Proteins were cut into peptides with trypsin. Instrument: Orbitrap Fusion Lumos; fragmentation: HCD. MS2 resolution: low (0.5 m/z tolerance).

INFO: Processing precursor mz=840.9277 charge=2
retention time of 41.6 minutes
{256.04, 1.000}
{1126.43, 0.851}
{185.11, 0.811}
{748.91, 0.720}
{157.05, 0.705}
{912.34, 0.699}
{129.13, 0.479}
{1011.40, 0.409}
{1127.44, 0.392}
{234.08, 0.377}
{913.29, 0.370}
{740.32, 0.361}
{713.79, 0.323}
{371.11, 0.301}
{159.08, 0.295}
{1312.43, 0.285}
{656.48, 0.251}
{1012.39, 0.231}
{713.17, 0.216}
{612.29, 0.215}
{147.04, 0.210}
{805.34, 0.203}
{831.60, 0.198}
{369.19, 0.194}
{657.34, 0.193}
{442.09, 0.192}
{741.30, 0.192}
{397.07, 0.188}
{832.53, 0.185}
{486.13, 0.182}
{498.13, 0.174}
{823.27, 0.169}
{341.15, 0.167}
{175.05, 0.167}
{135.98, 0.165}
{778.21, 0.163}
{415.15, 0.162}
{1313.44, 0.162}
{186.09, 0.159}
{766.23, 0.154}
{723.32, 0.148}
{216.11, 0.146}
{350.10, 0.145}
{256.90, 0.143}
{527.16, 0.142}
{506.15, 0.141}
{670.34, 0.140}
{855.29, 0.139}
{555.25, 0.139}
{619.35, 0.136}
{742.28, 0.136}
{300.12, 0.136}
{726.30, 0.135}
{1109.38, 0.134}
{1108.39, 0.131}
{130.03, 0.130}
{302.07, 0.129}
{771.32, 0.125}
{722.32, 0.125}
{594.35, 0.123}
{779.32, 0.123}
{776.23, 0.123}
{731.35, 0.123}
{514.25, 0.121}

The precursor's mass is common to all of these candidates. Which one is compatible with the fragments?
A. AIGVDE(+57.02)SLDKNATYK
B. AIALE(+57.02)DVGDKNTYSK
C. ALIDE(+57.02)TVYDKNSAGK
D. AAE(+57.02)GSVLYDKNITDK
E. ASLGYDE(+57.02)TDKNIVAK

Answer: B
b and y ion matches: 6 for A, 21 for B, 5 for C, 4 for D and 3 for E.

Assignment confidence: fairly confident, 90%
Fragment ions: 129.13: y1-H2O+ | 135.98: imm Y | 147.04: y1+ | 157.05: a2+ | 185.11: b2+ | 216.11: y2-H2O+ | 234.08: y2+ | 256.04: b3+ | 341.15: a4+ | 369.19: b4+ | 397.07: y3+ | 498.13: y4+ | 506.15: y9++ | 527.16: a5+ | 555.25: b5+ | 612.29: y5+ | 670.34: b6+ | 713.79: y12++ | 722.32: y6-H2O+ | 723.32: y6-NH3+ | 740.32: y6+ | 741.30: y6+ 13C | 748.91: y13++ | 805.34: y14++ | 855.29: y7+ | 912.34: y8+ | 913.29: y8+ 13C | 1011.40: y9+ | 1012.39: y9+ 13C | 1126.43: y10+ | 1127.44: y10+ 13C | 1312.43: y11+ | 1313.44: y11+ 13C